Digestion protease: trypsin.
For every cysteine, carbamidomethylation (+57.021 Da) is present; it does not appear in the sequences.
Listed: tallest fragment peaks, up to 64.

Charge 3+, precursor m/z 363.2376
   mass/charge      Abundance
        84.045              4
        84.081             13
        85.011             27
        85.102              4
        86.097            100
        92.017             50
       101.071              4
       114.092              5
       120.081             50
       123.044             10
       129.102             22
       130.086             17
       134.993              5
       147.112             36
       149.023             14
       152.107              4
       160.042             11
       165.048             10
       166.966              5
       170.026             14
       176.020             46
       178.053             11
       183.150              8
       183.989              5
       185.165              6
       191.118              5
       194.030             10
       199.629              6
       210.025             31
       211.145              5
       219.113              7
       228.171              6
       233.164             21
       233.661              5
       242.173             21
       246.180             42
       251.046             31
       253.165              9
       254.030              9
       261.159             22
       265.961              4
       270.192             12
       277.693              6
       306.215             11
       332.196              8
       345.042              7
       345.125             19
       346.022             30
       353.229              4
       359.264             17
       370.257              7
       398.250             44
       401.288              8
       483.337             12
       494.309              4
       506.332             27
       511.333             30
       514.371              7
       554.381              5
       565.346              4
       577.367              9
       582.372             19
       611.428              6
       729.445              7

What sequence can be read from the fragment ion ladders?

The precursor appears at m/z 363.2376 with charge 3+; its neutral mass is 1086.691 Da.

y series from the C-terminal end, starting value H2O + H+ (19.018):
y1 147.112: +128.094 = K
y2 246.180: +99.068 = V
y3 359.264: +113.084 = L/I
y4 506.332: +147.068 = F
y5 577.367: +71.035 = A
Remainder from the last y ion to MH+: 510.33 = residues not identified by this step

Reading the b ions from the N-terminus, with a proton (1.007) as the start:
b2 270.192: +269.185 = possibly L/I + R (order not shown)
b3 398.250: +128.058 = Q
b4 511.333: +113.083 = L/I
b5 582.372: +71.039 = A
b6 729.445: +147.073 = F
Spacing between the final b ion and MH+ minus water: 340.24 = residues not identified by this step

Combined: {269.185}QLAFLVK. These steps give only the mass of each gap. L = Leu or Ile.

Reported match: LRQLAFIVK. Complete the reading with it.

269.185 Da is LR, whose residues add up to 269.185.
Peptide mass: 1086.691 Da (calculated).

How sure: near certain
Assigned peaks:
mz,ion
86.097,immonium L/I
120.081,immonium F
398.250,b3
246.180,y2
147.112,y1
511.333,b4
506.332,y4
261.159,int(FI)
129.102,y1-H2O
233.164,int(FI-CO)
582.372,b5
359.264,y3
130.086,y1-NH3
84.081,immonium K-NH3
483.337,a4
270.192,b2
577.367,y5
253.165,b2-NH3
332.196,int(LAF)
370.257,a3
219.113,int(AF)
729.445,b6
228.171,y2-H2O
199.629,b3 2+
191.118,b3-NH3 2+
565.346,b5-NH3
101.071,immonium Q
494.309,b4-NH3
84.045,immonium Q-NH3